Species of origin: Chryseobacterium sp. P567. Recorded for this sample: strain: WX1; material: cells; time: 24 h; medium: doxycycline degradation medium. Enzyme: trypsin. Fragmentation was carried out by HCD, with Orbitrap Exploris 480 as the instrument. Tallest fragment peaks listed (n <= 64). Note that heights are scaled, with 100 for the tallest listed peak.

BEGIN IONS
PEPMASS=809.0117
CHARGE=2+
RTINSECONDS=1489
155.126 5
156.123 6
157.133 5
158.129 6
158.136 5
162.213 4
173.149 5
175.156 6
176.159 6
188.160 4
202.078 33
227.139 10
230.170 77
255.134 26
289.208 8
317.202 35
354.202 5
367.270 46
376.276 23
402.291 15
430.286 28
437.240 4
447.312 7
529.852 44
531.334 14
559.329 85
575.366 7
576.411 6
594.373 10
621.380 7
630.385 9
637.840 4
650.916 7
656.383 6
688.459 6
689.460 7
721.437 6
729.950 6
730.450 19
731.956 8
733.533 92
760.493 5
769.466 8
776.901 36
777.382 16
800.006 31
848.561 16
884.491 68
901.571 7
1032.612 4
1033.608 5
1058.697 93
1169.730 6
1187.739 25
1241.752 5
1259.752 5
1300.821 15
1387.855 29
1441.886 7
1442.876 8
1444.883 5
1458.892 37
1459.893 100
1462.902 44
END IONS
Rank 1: [TMT6plex]-SIEPIDK[TMT6plex]K[TMT6plex], probability 99%
Mods: a TMT 6/10/11-plex tag on the N-terminus, a TMT 6/10/11-plex tag on K7 and a TMT 6/10/11-plex tag on K8
Calculated monoisotopic mass: 1616.0117 Da
Neutral mass: 1616.009 Da
Order not shown by the fragments: none
Identified fragments: 230.170 [tag ion] | 289.208 [a1] | 317.202 [b1] | 376.276 [y1] | 402.291 [a2] | 430.286 [b2] | 529.852 [y5²⁺] | 531.334 [a3] | 559.329 [b3] | 594.373 [y6²⁺] | 621.380 [b7²⁺] | 650.916 [y7²⁺] | 656.383 [b4] | 733.533 [y2] | 769.466 [b5] | 800.006 [precursor-H2O²⁺] | 848.561 [y3] | 884.491 [b6] | 1058.697 [y5] | 1169.730 [y6-H2O] | 1187.739 [y6] | 1241.752 [b7] | 1300.821 [y7]